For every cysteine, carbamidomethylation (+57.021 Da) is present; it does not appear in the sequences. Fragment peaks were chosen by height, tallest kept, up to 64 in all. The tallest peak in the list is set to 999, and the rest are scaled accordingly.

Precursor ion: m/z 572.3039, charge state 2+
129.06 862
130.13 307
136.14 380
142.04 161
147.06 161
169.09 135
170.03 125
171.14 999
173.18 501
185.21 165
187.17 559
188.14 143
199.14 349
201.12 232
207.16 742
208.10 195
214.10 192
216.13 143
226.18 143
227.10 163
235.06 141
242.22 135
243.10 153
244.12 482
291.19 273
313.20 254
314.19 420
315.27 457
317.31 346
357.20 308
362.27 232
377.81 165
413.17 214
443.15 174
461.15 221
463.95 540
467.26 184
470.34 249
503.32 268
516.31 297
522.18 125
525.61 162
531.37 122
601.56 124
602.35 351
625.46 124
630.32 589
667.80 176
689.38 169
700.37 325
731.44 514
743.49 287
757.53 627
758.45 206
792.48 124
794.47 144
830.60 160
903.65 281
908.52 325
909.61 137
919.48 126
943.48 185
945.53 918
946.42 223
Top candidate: VVDVEVADAAR [0.99]
Mods: none
Calculated monoisotopic mass: 1142.5932 Da
Precursor error: +0.1 ppm
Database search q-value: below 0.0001
Source protein: Mitomycin antibiotics/polyketide fumonisin biosynthesis protein (MSMEG_1419, A0QSB4)
Organism: Mycolicibacterium smegmatis
Precursor neutral mass: 1142.593 Da
Order not shown by the fragments: A7-D8, A9-R11
Labelled peaks: 171.14 is a2 | 199.14 is b2 | 314.19 is b3 | 317.31 is y3 | 413.17 is b4 | 503.32 is y5 | 602.35 is y6 | 731.44 is y7 | 830.60 is y8 | 945.53 is y9 | 946.42 is y9 13C

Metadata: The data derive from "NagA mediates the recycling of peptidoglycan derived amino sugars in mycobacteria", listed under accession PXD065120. The sample analysed here came from Mycolicibacterium smegmatis. Experimental condition: material: whole cells; medium: Middlebrook 7H9; time: mid-exponential phase (OD600 0.8); genotype: nagA deletion mutant. Protein cleavage by trypsin. What were the spectra measured on? Orbitrap Fusion. Expect fragment mass errors of up to 0.5 m/z.